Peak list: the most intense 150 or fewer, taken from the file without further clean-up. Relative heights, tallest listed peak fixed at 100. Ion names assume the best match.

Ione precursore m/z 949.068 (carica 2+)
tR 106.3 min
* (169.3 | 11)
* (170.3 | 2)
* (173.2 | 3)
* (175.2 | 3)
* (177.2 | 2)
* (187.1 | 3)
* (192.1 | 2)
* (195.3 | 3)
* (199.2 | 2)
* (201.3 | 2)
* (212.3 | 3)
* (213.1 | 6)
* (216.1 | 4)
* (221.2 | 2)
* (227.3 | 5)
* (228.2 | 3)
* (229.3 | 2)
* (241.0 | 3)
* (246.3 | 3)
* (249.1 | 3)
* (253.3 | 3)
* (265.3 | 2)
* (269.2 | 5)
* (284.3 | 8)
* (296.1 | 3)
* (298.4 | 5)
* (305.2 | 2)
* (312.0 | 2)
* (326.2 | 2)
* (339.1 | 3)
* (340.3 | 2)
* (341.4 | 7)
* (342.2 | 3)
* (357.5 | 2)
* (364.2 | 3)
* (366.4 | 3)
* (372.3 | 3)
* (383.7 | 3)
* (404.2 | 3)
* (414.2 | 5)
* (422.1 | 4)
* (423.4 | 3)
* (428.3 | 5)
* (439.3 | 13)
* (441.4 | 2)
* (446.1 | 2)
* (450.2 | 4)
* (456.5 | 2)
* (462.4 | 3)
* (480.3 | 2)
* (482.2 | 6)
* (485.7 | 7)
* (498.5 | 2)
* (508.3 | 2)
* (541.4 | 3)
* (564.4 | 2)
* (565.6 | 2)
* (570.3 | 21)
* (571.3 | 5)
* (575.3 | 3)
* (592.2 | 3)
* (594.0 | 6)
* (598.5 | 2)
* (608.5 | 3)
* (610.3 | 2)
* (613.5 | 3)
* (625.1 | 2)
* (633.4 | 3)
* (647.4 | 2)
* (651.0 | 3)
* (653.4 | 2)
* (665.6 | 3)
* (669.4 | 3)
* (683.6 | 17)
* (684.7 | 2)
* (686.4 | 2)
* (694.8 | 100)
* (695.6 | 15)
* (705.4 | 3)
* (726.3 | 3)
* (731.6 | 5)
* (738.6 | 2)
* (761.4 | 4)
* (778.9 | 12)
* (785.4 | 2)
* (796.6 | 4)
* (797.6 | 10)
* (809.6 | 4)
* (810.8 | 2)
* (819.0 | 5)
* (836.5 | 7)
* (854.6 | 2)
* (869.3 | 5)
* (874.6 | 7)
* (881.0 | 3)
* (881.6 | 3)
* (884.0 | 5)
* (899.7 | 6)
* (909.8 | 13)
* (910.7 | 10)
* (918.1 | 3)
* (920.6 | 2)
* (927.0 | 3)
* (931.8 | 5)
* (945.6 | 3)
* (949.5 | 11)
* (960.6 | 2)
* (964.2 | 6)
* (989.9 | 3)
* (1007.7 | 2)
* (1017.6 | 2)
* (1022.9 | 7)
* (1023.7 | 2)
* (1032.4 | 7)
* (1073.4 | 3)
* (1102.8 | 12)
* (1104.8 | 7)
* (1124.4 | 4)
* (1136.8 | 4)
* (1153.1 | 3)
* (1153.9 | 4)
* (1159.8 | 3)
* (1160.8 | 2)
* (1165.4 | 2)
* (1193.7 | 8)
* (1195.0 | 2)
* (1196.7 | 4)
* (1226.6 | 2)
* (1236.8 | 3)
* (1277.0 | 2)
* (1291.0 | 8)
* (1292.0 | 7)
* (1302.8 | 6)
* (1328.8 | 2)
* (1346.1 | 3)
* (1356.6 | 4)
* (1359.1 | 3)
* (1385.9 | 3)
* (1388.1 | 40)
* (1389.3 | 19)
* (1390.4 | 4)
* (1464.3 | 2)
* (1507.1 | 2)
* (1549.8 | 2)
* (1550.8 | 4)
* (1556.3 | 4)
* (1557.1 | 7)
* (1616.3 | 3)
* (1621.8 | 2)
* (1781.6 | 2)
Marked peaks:
* 175.2 = y1
* 246.3 = y2
* 570.3 = y5
* 683.6 = y6
* 796.6 = y7
* 909.8 = y8
* 1022.9 = y9
* 1136.8 = y10
* 1193.7 = y11
* 1291.0 = y12
* 1388.1 = y13
* 694.8 = y13^2
* 778.9 = y15^2
* 227.3 = b2
* 439.3 = b4
* 571.3 = y5 iso1
* 684.7 = y6 iso1
* 910.7 = y8 iso1
* 1292.0 = y12 iso1
* 1389.3 = y13 iso1
Proposed peptides:
#1 LLDPAPPGNLLLLPQVAR, 0.99
Modifications: none
Chemical formula: C88H149N23O23
Calculated mass: 1896.1197 Da
Intensity explained: 39%
Bond coverage: 14 of 17
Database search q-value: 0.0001
Order taken from the database: P14-V16

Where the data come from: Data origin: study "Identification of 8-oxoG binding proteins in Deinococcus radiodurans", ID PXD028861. The origin of the sample is Deinococcus radiodurans R1 = ATCC 13939 = DSM 20539. Recorded for this sample: strain: R1 (ATCC 13939); material: whole-cell lysate; genotype: wild type; treatment: 8-oxoG-modified RNA bait; medium: TGY; time: harvested at OD600 0.8; extract: RNA affinity pull-down eluate. Proteins were proteolysed with trypsin. The spectra were recorded with HCD fragmentation. The fragment scans are low resolution (about ±0.5 m/z).